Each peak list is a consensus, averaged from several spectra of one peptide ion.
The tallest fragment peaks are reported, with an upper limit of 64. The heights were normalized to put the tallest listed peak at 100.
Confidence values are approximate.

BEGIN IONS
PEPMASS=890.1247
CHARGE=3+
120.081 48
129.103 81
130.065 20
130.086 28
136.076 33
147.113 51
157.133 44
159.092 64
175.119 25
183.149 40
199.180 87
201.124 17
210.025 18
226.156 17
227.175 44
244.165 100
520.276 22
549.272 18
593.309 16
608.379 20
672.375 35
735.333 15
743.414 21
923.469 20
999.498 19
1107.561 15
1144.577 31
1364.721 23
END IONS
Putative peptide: ALAQAMHQAGKPLGFMC(cam)IAPAM(ox)LPK (confidence 60%)
Matched peaks:
* 244.165 = y2
* 129.103 = y1-H2O
* 147.113 = y1
* 120.081 = imm. F
* 157.133 = a2
* 672.375 = y6
* 130.086 = y1-NH3
* 743.414 = y7
* 608.379 = y6-CH4SO
* 999.498 = y9-NH3
* 226.156 = y2-H2O

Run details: The origin of the sample is Escherichia coli. These are HCD spectra.